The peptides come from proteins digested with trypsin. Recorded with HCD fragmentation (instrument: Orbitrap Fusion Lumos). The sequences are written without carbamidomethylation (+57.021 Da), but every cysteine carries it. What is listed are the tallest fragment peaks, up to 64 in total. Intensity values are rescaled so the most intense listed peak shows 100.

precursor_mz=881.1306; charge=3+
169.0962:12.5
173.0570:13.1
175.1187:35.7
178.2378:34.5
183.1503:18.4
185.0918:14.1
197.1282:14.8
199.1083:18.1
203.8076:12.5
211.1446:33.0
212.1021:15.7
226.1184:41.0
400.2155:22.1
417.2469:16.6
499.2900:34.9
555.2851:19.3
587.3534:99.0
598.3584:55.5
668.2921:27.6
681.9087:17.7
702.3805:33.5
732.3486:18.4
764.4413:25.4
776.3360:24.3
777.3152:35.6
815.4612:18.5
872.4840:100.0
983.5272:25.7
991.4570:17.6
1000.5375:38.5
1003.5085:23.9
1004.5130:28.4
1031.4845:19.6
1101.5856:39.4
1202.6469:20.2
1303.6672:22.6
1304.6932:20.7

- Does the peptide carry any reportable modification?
  Modifications to report: none.

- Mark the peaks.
  y(1) +R	175.12
y(3) +LE	417.25
y(5) +GL	587.35
y(6) +D	702.38
y(7) +L	815.46
y(8) +G	872.48
y(9) +Q	1000.54
y(10) +T	1101.59
y(11) +T	1202.65
y(12) +T	1303.67
b(4)	400.22
b(5) +V	499.29
b(6) +V	598.36
y(9)-17	983.53
internal-DG	173.06
internal-PL-28	183.15
internal-VP	197.13
internal-PL	211.14

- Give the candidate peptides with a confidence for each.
  VDKGVVPLAGTDGETTTQGLDGLLER [0.99]

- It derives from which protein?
  Fructose-bisphosphate aldolase C (Aldoc, P05063), residues 109 to 134.